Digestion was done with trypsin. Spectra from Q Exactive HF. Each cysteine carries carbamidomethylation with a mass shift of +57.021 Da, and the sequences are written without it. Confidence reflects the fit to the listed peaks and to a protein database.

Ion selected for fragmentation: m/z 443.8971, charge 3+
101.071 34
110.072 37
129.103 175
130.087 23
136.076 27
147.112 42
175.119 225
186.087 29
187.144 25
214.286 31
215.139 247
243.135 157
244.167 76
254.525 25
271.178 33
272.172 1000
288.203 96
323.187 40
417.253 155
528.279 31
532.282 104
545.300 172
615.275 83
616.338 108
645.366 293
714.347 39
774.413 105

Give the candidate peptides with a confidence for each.
1. ANAKDDVAQELR	very high

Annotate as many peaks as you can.
- 101.071: Q immonium
- 175.119: y1
- 186.087: b2
- 271.178: y2-NH3
- 288.203: y2
- 417.253: y3
- 528.279: y4-NH3
- 545.300: y4
- 615.275: b6
- 616.338: y5
- 714.347: b7